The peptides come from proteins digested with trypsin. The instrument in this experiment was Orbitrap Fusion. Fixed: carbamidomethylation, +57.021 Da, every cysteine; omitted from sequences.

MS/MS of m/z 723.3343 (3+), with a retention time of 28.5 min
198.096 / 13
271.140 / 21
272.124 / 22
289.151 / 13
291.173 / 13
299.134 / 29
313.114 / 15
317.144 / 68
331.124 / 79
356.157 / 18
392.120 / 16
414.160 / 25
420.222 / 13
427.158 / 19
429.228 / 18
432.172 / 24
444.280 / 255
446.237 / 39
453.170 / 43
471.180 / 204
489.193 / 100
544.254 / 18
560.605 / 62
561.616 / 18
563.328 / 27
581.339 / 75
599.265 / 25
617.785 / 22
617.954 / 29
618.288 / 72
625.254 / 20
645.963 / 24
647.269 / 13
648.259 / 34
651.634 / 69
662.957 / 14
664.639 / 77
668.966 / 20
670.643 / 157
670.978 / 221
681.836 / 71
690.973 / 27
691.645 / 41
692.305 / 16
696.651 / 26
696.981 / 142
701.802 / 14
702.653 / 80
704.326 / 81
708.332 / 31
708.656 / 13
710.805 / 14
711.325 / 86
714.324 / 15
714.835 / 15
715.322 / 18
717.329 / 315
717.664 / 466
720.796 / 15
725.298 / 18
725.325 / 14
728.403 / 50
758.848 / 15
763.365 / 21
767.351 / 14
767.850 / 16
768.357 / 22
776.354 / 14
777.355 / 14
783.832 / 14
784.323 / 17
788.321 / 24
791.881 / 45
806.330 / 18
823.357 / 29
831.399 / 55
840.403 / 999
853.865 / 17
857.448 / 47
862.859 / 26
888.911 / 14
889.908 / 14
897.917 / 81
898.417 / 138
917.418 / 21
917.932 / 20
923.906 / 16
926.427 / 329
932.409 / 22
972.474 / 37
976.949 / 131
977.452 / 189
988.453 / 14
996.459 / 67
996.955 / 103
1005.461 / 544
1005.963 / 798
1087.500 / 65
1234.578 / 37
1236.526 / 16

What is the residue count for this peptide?
Residue count: 20.

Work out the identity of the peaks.
m/z 289.151: a4
m/z 291.173: y5^2+
m/z 299.134: b4-H2O
m/z 317.144: b4
m/z 331.124: int GTGD
m/z 356.157: b5-H2O
m/z 420.222: y7-H2O^2+
m/z 429.228: y7^2+
m/z 444.280: y4
m/z 446.237: int PGYK
m/z 471.180: b6-H2O
m/z 489.193: b6
m/z 544.254: y9^2+
m/z 563.328: y5-H2O
m/z 581.339: y5
m/z 617.785: y10^2+
m/z 625.254: b8-H2O
m/z 647.269: b13-H2O^2+
m/z 651.634: y17^3+
m/z 670.643: y18^3+
m/z 670.978: y18^3+ M+1
m/z 681.836: y11^2+
m/z 704.326: y19^3+
m/z 708.332: int PGYKFD
m/z 717.329: p-H2O^3+
m/z 717.664: p-NH3^3+
m/z 720.796: b14^2+
m/z 728.403: y6
m/z 763.365: y12^2+
m/z 788.321: b9-H2O
m/z 791.881: y13^2+
m/z 806.330: b9
m/z 831.399: y14-H2O^2+
m/z 840.403: y14^2+
m/z 857.448: y7
m/z 862.859: b16^2+
m/z 888.911: y15-H2O^2+
m/z 897.917: y15^2+
m/z 898.417: y15^2+ M+1
m/z 926.427: y16^2+
m/z 972.474: y8
m/z 976.949: y17^2+
m/z 977.452: y17^2+ M+1
m/z 996.459: y18-H2O^2+
m/z 996.955: y18-NH3^2+
m/z 1005.461: y18^2+
m/z 1005.963: y18^2+ M+1
m/z 1087.500: y9
m/z 1234.578: y10

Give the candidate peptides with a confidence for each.
GTGTGDPGYKFDDEFHPSLK (confident)